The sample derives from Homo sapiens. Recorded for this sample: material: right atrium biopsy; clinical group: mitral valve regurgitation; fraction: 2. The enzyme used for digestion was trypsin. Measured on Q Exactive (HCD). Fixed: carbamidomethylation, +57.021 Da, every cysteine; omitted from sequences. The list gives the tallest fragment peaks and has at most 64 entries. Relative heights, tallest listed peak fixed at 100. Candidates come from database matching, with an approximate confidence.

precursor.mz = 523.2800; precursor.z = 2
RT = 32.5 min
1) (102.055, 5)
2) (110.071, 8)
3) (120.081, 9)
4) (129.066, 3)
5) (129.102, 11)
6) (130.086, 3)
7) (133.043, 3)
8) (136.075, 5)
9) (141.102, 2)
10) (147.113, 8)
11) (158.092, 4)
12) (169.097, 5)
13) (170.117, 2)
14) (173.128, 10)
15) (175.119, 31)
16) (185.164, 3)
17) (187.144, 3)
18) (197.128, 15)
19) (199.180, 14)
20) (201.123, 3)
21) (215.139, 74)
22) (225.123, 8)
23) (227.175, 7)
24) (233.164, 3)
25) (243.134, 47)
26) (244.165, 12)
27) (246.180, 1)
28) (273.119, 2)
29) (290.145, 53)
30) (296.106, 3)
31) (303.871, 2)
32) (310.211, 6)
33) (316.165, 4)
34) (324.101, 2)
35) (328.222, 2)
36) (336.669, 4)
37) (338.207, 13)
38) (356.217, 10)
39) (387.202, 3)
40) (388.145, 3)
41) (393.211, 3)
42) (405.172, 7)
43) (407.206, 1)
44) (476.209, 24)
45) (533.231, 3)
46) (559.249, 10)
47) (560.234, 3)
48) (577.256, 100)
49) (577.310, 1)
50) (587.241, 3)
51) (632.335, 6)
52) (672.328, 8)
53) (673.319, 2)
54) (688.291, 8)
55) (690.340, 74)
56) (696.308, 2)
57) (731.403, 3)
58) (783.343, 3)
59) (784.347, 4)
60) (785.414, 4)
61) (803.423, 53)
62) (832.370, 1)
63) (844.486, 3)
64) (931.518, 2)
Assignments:
- 102.06: a1
- 158.09: y1-NH3
- 175.12: y1
- 199.18: internal LL-CO
- 215.14: a2
- 225.12: b2-H2O
- 227.18: internal LL
- 243.13: b2
- 273.12: y2-NH3
- 290.15: y2
- 328.22: a3
- 336.67: y6-H2O++
- 338.21: b3-H2O
- 356.22: b3
- 388.15: y3-NH3
- 393.21: y7-H2O++
- 405.17: y3
- 476.21: y4
- 559.25: y5-H2O
- 560.23: y5-NH3
- 577.26: y5
- 672.33: y6-H2O
- 673.32: y6-NH3
- 690.34: y6
- 785.41: y7-H2O
- 803.42: y7
Sequences that fit:
1) Q(deam)LLLTADDR (near certain)
PTMs: deamidation on Q1
Molecular formula: C44H76N12O17
Theoretical neutral mass: 1044.5451 Da
Intensity explained: 77%
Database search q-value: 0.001
Protein's organism: Homo sapiens